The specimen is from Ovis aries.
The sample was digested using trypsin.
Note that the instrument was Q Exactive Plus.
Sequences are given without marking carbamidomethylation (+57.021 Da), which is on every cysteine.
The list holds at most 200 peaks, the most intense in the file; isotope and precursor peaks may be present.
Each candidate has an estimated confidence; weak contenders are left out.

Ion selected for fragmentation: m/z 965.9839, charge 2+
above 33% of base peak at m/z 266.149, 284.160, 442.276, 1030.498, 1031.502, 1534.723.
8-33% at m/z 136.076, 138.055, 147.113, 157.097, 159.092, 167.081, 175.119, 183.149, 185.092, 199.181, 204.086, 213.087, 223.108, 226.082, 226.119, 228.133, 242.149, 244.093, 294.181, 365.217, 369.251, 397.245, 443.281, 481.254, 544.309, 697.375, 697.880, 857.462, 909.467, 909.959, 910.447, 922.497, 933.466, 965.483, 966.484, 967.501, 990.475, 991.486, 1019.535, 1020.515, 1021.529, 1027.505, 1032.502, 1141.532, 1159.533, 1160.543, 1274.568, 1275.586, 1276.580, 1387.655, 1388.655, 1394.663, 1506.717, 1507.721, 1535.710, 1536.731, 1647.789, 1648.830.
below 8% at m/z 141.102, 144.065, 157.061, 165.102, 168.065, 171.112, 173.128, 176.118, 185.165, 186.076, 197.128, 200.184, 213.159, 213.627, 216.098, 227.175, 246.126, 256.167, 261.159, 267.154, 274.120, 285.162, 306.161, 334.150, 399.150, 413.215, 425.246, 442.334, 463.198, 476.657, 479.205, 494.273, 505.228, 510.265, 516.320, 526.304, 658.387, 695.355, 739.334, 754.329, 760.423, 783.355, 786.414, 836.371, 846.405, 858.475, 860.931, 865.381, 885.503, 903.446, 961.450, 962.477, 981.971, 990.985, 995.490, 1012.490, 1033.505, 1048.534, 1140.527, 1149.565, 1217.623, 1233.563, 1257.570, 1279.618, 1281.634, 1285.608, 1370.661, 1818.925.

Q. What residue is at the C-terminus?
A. Arginine, i.e. R.

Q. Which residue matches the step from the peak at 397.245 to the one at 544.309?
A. Gap: 147.064 | Match: phenylalanine (F) | Residue mass: 147.068

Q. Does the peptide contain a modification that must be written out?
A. No, nothing to report.

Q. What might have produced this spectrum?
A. PSVIFLDEPSTGMDPVAR - 0.99

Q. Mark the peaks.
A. a2 = 157.097, b2-H2O = 167.081, internal VA = 171.112, y1 = 175.119, b2 = 185.092, internal VI-CO = 185.165, internal PV = 197.128, internal DP = 213.087, internal VI = 213.159, a3 = 256.167, internal IF = 261.159, b3-H2O = 266.149, b3-H2O isotope = 267.154, b3 = 284.160, b3 isotope = 285.162, a4 = 369.251, b4 = 397.245, y4-NH3 = 425.246, y4 = 442.276, y4 isotope = 443.281, internal FLDE = 505.228, a5 = 516.320, b5-H2O = 526.304, b5 = 544.309, y8 = 846.405, y10-H2O = 1012.490, y10 = 1030.498, y10 isotope = 1031.502, y10 2nd isotope = 1032.502, y10 3rd isotope = 1033.505, y11-H2O = 1141.532, y11 = 1159.533, y11 isotope = 1160.543, y12 = 1274.568, y13 = 1387.655, y13 isotope = 1388.655, y14 = 1534.723, y15 = 1647.789

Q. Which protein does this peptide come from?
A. ABC transporter domain-containing protein (JEQ12_012407, A0A835ZKT0), residues 1497 to 1514 (shared; other genes: 2).

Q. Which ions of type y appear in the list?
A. y1, y4, y8, y10, y11, y12, y13, y14 and y15.

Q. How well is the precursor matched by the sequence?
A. The expected m/z is 965.9826, making the error +1.4 ppm.